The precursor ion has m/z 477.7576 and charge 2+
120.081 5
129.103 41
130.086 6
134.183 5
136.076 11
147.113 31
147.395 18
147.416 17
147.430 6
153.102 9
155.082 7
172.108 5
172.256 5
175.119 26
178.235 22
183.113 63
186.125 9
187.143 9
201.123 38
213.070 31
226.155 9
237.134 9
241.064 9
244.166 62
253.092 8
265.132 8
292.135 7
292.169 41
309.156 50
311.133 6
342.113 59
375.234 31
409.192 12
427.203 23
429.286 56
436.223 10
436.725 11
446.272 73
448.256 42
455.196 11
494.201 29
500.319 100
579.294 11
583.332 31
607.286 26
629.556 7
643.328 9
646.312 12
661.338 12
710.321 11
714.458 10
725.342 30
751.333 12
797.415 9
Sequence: C(+39.99)PTLAGKPK [likely, 75%]
Measured neutral mass: 953.501 Da
Assignments:
129.103 y1-H2O
130.086 y1-NH3
147.113 y1
213.070 a2
226.155 y2-H2O
241.064 b2
244.166 y2
342.113 b3
427.203 a4
429.286 y4
455.196 b4
500.319 y5
714.458 y7

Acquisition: Species in the dataset: Spodoptera frugiperda and Trichoplusia ni. Experimental condition: strain: High Five; material: cells; extract: tryptic peptides, high pH reversed-phase prefractionated; method: MaxQuant Andromeda peak list, HCD FTMS. Peptides were produced with trypsin as the protease. Fragment m/z values are singly charged equivalents where a charge could be assigned, and as recorded otherwise.